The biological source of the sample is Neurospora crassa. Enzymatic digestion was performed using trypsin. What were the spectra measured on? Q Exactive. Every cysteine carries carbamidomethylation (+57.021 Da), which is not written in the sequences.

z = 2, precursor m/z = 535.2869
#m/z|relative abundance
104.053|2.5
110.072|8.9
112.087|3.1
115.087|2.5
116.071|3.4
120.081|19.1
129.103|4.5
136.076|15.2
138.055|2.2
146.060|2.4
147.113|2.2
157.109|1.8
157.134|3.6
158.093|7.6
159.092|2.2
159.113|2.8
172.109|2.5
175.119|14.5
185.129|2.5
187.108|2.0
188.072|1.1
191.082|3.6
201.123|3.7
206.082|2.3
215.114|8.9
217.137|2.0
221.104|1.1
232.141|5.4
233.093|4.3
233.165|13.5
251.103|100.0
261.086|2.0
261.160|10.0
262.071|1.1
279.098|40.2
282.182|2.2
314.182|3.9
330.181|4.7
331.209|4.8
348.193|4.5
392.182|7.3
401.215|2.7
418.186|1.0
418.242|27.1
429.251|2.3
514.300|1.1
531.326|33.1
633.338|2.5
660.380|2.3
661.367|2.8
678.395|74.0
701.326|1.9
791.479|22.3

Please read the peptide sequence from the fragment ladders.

The precursor m/z of 535.2869 at charge 2+ translates to a neutral mass of 1068.559 Da.

y ions read from the C-terminal end; the starting point is water plus a proton (19.018):
y1 175.119: +156.101 = R
y2 232.141: +57.022 = G
y3 331.209: +99.068 = V
y4 418.242: +87.033 = S
y5 531.326: +113.084 = L/I
y6 678.395: +147.069 = F
y7 791.479: +113.084 = L/I
Step from the final y ion to the whole peptide (MH+): 278.09 = perhaps D + Y, or M + M(+15.99) (order unknown)

b series, N-terminal residue first, counted from a proton (1.007):
b2 279.098: +278.091 = perhaps D + Y, or F + M, or M + M(+15.99) (order unknown)
b3 392.182: +113.084 = L/I

From these steps alone: [gap 278.091]LFLSVGR. Mass does not tell L from I, so L stands for either.

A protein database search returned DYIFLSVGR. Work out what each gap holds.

278.091 Da is DY, whose residues add up to 278.090.
Calculated mass 1068.560 Da; observed 1068.559 Da.

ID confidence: almost certain, 99%
Peak labels:
ion	m/z
a2	251.10
y6	678.40
b2	279.10
y5	531.33
y4	418.24
y7	791.48
imm F	120.08
imm Y	136.08
y1	175.12
internal-IF-CO	233.17
internal-IF	261.16
y2-NH3	215.11
y1-NH3	158.09
b3	392.18
y2	232.14
y3	331.21
internal-FLS-H2O	330.18
internal-FLS	348.19
y3-NH3	314.18
internal-LS	201.12
imm R-NH3	112.09
internal-SV-CO	159.11
y6-NH3	661.37
y4-NH3	401.22
y6-H2O	660.38
b2-H2O	261.09
internal-SV	187.11
y1-H2O	157.11
y5-NH3	514.30